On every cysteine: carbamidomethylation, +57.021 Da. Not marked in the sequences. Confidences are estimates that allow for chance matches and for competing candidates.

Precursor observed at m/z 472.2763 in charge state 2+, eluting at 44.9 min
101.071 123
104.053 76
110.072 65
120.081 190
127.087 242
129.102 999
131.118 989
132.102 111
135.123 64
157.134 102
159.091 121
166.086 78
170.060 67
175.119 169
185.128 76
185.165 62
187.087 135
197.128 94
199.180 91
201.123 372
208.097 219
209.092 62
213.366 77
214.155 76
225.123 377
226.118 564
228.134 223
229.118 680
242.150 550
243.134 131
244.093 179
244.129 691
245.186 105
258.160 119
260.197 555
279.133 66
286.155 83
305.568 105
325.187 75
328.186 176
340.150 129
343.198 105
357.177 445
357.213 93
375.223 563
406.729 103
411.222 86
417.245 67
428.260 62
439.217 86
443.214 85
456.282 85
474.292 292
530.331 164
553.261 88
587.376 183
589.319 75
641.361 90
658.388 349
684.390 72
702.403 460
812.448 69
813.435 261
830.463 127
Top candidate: LQDLVDKL - firm, 99%
Modifications: none; Elemental formula: C42H74N10O14; Monoisotopic mass: 942.5386 Da; Precursor mass error: -0.6 ppm; Intensity explained: 37%; Cleavages seen: 7 of 7; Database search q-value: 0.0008; Measured neutral mass: 942.538 Da; Termini: one end was not made by the enzyme
Explained peaks: 132.102 -> y1, 260.197 -> y2, 375.223 -> y3, 474.292 -> y4, 587.376 -> y5, 702.403 -> y6, 830.463 -> y7, 242.150 -> b2, 357.177 -> b3, 812.448 -> b7, 406.729 -> b7++, 357.213 -> y3-H2O, 456.282 -> y4-H2O, 684.390 -> y6-H2O, 813.435 -> y7-NH3, 225.123 -> b2-NH3, 340.150 -> b3-NH3, 214.155 -> a2, 328.186 -> int. DLV, 343.198 -> int. VDK, 443.214 -> int. DLVD, 101.071 -> imm(Q)

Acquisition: Species sampled: Mus musculus. Male mice were fed a heavy-lysine SILAC diet for 3-week pulses at different ages (weaning to 7 weeks, with or without a 3-week light chase; 12–15 weeks; 42–45 weeks). The study measured new protein incorporation into cartilage, bone, skin and plasma to follow proteome turnover during skeletal growth and ageing. Experimental condition: treatment: pulsed SILAC heavy lysine diet. Protease: trypsin. Ion dissociation was performed by HCD.